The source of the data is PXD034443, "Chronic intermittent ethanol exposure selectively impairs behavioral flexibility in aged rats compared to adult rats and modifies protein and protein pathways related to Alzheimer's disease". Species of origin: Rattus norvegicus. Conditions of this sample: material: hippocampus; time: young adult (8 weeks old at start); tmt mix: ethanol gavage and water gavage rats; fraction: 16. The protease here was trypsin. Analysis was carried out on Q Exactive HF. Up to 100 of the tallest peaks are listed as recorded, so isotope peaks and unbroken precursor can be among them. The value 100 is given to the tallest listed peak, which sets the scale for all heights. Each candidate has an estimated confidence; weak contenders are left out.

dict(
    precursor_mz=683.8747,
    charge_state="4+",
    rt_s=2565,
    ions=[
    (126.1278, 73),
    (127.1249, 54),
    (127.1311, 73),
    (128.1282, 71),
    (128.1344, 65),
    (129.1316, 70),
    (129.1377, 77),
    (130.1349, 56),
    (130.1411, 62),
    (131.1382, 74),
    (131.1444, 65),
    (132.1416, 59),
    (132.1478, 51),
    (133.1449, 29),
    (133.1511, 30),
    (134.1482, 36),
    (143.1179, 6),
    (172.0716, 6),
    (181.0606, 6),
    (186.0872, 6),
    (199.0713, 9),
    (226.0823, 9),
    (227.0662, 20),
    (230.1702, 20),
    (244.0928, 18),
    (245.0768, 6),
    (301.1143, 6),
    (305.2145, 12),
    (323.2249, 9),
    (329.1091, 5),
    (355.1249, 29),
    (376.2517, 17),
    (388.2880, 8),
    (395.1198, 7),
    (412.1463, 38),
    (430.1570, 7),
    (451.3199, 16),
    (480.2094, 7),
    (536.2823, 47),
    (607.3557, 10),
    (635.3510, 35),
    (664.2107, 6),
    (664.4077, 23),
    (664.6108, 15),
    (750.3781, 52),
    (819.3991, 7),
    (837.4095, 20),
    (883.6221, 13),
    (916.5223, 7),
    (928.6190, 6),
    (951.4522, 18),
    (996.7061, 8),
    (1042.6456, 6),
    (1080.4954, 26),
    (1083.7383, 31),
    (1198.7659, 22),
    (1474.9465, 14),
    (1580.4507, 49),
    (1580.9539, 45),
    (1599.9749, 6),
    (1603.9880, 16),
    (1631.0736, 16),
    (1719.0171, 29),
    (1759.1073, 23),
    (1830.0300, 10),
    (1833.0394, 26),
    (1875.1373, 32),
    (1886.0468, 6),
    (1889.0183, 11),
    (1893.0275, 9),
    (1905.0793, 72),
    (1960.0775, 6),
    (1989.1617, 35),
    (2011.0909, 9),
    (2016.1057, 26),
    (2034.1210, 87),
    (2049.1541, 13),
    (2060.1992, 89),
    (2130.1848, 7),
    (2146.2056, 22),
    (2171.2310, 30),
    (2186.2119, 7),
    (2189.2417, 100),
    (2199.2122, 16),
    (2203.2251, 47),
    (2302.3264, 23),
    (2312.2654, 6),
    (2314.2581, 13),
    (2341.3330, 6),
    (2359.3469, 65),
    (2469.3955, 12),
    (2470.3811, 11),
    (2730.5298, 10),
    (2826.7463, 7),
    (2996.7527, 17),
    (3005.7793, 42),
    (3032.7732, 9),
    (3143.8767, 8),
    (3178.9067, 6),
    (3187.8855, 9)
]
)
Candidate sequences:
1) EDQGLEADDEK(tmtpro)DSLK(tmtpro)K(tmtpro) | very likely, 90%
Modified residues: a TMTpro tag on K11, a TMTpro tag on K15 and a TMTpro tag on K16
Precursor mass error: -0.0 ppm
Explained intensity: 45%
Neutral mass: 2731.470 Da
Fragment annotation: 126.1278 [reporter]; 127.1249 [reporter]; 127.1311 [reporter]; 128.1282 [reporter]; 128.1344 [reporter]; 129.1316 [reporter]; 129.1377 [reporter]; 130.1349 [reporter]; 130.1411 [reporter]; 131.1382 [reporter]; 131.1444 [reporter]; 132.1416 [reporter]; 132.1478 [reporter]; 133.1449 [reporter]; 133.1511 [reporter]; 134.1482 [reporter]; 227.0662 [b2-H2O]; 245.0768 [b2]; 305.2145 [tag ion]; 355.1249 [b3-H2O]; 412.1463 [b4-H2O]; 430.1570 [b4]; 451.3199 [y1]; 883.6221 [y2]; 996.7061 [y3]; 1083.7383 [y4]; 1198.7659 [y5]; 1631.0736 [y6]; 1875.1373 [y8]